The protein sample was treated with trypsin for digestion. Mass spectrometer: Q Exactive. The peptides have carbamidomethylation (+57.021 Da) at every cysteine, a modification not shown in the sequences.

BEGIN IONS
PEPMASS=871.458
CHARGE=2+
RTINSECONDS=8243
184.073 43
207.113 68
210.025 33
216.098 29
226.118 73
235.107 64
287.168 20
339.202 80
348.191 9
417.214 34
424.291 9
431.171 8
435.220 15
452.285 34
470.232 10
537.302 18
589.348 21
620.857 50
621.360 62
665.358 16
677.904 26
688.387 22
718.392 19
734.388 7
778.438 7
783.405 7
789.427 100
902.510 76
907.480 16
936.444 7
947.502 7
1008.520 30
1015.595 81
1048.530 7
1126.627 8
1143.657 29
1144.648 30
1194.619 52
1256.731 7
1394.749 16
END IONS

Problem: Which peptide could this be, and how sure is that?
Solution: {"AYLSIWTELQNYIK": "99%"}

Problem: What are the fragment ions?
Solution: 207.11 = a2, 235.11 = b2, 1194.62 = y9, 417.21 = b4-18, 1008.52 = y8, 537.30 = y4, 907.48 = y7, 1394.75 = y11, 665.36 = y5, 435.22 = b4, 348.19 = b3, 734.39 = b6, 778.44 = y6

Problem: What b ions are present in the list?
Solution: b2, b3, b4 and b6.

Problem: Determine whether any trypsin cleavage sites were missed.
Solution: There are none.

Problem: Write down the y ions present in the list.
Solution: y4, y5, y6, y7, y8, y9 and y11.